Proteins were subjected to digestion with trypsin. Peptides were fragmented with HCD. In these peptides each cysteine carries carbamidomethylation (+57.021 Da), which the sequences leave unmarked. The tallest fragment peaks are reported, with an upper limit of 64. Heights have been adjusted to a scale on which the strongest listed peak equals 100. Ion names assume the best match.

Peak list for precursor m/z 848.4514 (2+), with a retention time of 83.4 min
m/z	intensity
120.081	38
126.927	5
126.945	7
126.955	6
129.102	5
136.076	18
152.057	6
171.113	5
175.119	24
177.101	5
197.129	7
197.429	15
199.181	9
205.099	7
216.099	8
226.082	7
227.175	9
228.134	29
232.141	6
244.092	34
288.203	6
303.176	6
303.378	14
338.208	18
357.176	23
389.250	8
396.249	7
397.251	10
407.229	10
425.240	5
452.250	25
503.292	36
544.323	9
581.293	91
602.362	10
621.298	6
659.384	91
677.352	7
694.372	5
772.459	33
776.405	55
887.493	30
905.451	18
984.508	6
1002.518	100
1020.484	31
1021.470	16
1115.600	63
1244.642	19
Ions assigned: y(1) = 175.119; y(2) = 288.203; y(3) = 389.250; y(4) = 503.292; y(5) = 602.362; y(6) = 659.384; y(7) = 772.459; y(8) = 887.493; y(9) = 1002.518; y(10) = 1115.600; y(11) = 1244.642; b(3) = 338.208; b(4) = 452.250; b(5) = 581.293; b(6) = 694.372; y(9)-18 = 984.508; b(6)-17 = 677.352; b(9)-17 = 1020.484; a(2) = 197.129; LG internal = 171.113; LL-28 internal = 199.181; NT internal = 216.099; NE-18 internal = 226.082; LL internal = 227.175; LN internal = 228.134; NE internal = 244.092; LNE internal = 357.176
Match: (pyro)-QLLNELDDLGVNTLR (firm)
Modifications: cyclisation to pyroglutamate on the N-terminus
Chemical formula: C73H122N20O26
Theoretical neutral mass: 1694.8839 Da
Precursor mass error: +2.6 ppm
Intensity explained: 73%
Measured neutral mass: 1694.888 Da
Order not fixed by the main ion series: Q1-L3